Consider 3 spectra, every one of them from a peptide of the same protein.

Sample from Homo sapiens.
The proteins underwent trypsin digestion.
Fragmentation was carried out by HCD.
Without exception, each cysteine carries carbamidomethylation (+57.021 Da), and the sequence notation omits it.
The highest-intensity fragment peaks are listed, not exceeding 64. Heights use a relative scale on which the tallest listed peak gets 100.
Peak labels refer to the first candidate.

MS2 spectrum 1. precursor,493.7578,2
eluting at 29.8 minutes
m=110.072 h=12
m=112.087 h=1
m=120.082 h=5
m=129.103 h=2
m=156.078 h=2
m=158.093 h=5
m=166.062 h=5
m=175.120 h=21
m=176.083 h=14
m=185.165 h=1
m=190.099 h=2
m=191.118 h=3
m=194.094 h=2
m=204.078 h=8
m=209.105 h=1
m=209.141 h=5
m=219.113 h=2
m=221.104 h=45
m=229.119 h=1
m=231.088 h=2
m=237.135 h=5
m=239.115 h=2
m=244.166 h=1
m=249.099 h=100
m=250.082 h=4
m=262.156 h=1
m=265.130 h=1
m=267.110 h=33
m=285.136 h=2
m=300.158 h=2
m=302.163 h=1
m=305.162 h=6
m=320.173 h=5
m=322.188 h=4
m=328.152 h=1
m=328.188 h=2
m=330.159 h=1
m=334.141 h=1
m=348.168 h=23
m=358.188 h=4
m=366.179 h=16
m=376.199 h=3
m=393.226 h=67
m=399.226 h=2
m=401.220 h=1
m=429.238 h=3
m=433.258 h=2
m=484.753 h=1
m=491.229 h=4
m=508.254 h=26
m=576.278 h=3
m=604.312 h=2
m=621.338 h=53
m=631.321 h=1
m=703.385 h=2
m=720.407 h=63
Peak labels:
  110.072 immonium H
  112.087 immonium R-NH3
  120.082 immonium F
  158.093 y1-NH3
  175.120 y1
  191.118 int AF-CO
  209.141 int HV-CO
  219.113 int AF
  229.119 int ID
  237.135 int HV
  239.115 a2
  249.099 b2-H2O
  267.110 b2
  300.158 int IDA
  305.162 y2-NH3
  322.188 y2
  328.188 int VID
  334.141 int DAF
  348.168 b3-H2O
  366.179 b3
  376.199 y3-NH3
  393.226 y3
  399.226 int VIDA
  429.238 y7 2+
  484.753 precursor-H2O 2+
  491.229 y4-NH3
  508.254 y4
  576.278 b5-H2O
  604.312 y5-NH3
  621.338 y5
  703.385 y6-NH3
  720.407 y6
Call: EHVIDAFR
Conf.: 99%

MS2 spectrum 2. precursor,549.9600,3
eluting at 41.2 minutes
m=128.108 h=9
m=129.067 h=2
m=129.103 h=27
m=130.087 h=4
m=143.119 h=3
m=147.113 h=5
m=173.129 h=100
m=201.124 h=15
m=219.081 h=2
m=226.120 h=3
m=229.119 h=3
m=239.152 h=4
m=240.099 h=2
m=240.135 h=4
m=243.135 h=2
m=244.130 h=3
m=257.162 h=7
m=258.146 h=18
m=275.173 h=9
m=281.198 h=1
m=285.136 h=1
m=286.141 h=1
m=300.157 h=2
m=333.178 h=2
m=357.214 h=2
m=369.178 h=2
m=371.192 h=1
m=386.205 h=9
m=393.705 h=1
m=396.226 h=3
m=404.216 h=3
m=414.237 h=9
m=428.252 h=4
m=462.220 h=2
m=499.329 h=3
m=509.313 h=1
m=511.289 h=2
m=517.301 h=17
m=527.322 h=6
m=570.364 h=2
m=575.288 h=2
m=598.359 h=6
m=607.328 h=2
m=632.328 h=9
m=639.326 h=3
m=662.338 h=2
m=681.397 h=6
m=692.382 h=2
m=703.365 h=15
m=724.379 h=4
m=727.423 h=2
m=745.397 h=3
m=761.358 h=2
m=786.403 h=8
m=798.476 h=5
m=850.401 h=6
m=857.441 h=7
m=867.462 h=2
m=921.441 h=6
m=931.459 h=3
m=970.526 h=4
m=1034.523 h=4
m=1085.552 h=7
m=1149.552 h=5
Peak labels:
  129.103 y1-H2O
  130.087 y1-NH3
  147.113 y1
  173.129 a2
  201.124 b2
  219.081 int AM(ox)
  229.119 int DL
  240.135 b3-H2O
  243.135 int LE
  244.130 int KD
  257.162 y2-H2O
  258.146 b3
  275.173 y2
  300.157 int DLA
  357.214 int LKD
  371.192 int LEQ
  386.205 y3-H2O
  404.216 y3
  414.237 int GLKD
  428.252 int KDLA
  499.329 b5
  517.301 y4
  607.328 y11-CH4SO 2+
  632.328 y5
  639.326 y11 2+
  692.382 y13-CH4SO 2+
  703.365 y6
  724.379 y13 2+
  786.403 y7-CH4SO
  798.476 b8
  850.401 y7
  857.441 y8-CH4SO
  921.441 y8
  970.526 y9-CH4SO
  1034.523 y9
  1085.552 y10-CH4SO
  1149.552 y10
Call: SIGLKDLAM(ox)ADLEQK
Conf.: 99%

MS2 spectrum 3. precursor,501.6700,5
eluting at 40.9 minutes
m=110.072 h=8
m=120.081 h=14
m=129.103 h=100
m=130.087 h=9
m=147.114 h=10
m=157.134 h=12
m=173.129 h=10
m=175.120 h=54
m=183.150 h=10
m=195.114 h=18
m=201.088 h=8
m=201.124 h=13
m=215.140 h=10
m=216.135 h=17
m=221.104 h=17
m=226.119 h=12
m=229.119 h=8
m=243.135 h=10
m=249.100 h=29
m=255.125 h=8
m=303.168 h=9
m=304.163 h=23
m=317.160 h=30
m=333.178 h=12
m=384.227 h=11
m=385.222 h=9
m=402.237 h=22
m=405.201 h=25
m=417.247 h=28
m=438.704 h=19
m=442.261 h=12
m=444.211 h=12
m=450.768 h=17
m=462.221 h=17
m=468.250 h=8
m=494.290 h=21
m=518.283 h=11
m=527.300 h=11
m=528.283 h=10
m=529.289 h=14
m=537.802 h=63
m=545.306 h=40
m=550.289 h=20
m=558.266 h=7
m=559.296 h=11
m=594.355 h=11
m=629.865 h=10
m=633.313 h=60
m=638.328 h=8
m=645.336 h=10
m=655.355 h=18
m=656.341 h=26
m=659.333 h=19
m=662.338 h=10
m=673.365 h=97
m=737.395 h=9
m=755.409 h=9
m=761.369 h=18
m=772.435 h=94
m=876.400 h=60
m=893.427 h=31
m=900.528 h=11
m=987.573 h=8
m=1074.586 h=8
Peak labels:
  110.072 immonium H
  173.129 int LS-CO
  175.120 y1
  201.088 int EA
  201.124 int LS
  215.140 int IE-CO
  216.135 int SK
  221.104 a2
  229.119 int LD
  243.135 int IE
  249.100 b2
  303.168 int SSK
  304.163 y2
  317.160 b5 2+
  385.222 int RLD
  402.237 int SSKV
  405.201 b3
  417.247 y3
  438.704 b7 2+
  450.768 y7 2+
  494.290 y8 2+
  518.283 b4
  527.300 y4-H2O
  528.283 y4-NH3
  529.289 y9-NH3 2+
  537.802 y9 2+
  545.306 y4
  550.289 b9-H2O 2+
  559.296 b9 2+
  629.865 y11 2+
  633.313 b5
  655.355 y5-H2O
  656.341 y5-NH3
  659.333 b11 2+
  673.365 y5
  755.409 y6-NH3
  761.369 b6
  772.435 y6
  876.400 b7
  900.528 y7
  1074.586 y9
Call: (pyro)-QHRLDQDKIEALSSKVQQLER
Conf.: 99%

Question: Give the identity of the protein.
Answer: TNF receptor-associated factor 2 (TRAF2, Q12933).

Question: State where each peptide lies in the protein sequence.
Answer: QHRLDQDKIEALSSKVQQLER (306-326), SIGLKDLAMADLEQK (327-341), EHVIDAFR (441-448).

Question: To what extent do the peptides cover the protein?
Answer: That is 44 of 501 residues, so 9%.